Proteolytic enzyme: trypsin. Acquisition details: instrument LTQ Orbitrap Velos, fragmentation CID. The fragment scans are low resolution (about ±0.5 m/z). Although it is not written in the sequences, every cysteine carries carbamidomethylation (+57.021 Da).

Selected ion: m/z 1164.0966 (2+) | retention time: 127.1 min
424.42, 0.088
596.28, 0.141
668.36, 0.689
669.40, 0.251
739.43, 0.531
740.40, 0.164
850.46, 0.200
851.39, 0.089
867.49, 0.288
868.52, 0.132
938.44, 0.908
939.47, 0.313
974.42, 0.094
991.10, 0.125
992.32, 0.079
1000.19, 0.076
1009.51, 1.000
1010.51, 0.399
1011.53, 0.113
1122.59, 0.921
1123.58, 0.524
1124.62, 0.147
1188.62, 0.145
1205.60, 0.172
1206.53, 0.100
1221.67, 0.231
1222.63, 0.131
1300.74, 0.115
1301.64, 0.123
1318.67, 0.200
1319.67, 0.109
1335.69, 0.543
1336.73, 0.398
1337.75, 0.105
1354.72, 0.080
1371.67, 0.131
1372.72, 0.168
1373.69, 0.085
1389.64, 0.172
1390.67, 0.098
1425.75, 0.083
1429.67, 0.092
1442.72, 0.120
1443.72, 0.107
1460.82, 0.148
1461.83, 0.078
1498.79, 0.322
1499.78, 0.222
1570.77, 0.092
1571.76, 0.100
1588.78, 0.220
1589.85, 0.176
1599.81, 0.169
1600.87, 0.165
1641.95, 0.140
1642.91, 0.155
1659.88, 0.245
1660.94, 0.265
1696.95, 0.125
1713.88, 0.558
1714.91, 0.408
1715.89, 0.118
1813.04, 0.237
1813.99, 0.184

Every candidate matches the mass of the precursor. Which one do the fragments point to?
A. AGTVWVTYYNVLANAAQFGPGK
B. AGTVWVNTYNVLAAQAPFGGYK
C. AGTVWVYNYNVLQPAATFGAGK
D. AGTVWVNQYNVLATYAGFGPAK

B, that is, AGTVWVNTYNVLAAQAPFGGYK.

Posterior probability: 0.99
Ion assignments:
- y6, 668.36
- y7, 739.43
- y8, 867.49
- y9, 938.44
- y10, 1009.51
- y11, 1122.59
- y12, 1221.67
- y13, 1335.69
- y14, 1498.79
- y15, 1599.81
- y16, 1713.88
- y17, 1813.04
- y18++, 1000.19
- b11, 1205.60
- b12, 1318.67
- b13, 1389.64
- b14, 1460.82
- b15, 1588.78
- b16, 1659.88
- y8-NH3, 850.46
- b6-H2O, 596.28
- b9-H2O, 974.42
- b11-NH3, 1188.62
- b12-H2O, 1300.74
- b12-NH3, 1301.64
- b13-H2O, 1371.67
- b13-NH3, 1372.72
- b14-H2O, 1442.72
- b15-H2O, 1570.77
- b15-NH3, 1571.76
- b16-NH3, 1642.91
- y6 13C, 669.40
- y7 13C, 740.40
- y8-NH3 13C, 851.39
- y8 13C, 868.52
- y9 13C, 939.47
- y10 13C, 1010.51
- y11 13C, 1123.58
- b11 13C, 1206.53
- y12 13C, 1222.63
- b12 13C, 1319.67
- y13 13C, 1336.73
- b13-NH3 13C, 1373.69
- b13 13C, 1390.67
- b14 13C, 1461.83
- y14 13C, 1499.78
- b15 13C, 1589.85
- y15 13C, 1600.87
- b16 13C, 1660.94
- y16 13C, 1714.91
- y17 13C, 1813.99